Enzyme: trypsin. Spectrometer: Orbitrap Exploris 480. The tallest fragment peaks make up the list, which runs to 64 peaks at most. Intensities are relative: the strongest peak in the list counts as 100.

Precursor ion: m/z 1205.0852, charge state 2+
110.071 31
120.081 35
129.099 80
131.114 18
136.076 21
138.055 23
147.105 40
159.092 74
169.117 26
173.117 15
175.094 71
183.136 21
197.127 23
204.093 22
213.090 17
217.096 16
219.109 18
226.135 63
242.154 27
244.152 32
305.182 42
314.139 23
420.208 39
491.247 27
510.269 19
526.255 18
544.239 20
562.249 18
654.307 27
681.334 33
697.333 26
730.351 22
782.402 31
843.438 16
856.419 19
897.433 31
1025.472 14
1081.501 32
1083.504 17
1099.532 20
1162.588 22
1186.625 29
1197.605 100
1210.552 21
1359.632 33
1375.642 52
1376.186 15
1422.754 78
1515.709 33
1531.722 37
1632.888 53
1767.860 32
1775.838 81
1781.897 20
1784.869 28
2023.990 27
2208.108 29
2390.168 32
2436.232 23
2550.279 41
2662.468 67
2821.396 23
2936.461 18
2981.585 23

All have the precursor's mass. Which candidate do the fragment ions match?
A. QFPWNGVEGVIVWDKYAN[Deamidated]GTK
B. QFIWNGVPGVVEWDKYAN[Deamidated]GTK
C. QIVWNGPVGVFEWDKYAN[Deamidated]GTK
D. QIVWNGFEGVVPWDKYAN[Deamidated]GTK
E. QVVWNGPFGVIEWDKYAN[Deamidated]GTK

It is C, QIVWNGPVGVFEWDKYAN[Deamidated]GTK. Matched fragment ions of the b and y series: 8 for A, 8 for B, 12 for C, 10 for D and 8 for E.

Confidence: very high, 99%
What each peak is:
| m/z | ion |
|---|---|
| 120.081 | imm(F) |
| 136.076 | imm(Y) |
| 159.092 | imm(W) |
| 242.154 | b2 |
| 305.182 | y3 |
| 420.208 | y4 |
| 491.247 | y5 |
| 510.269 | b4-NH3 |
| 654.307 | y6 |
| 681.334 | b6-NH3 |
| 782.402 | y7 |
| 856.419 | y15^2+ |
| 897.433 | y8 |
| 1081.501 | b19^2+ |
| 1083.504 | y9 |
| 1359.632 | y11 |
| 1515.709 | y13 |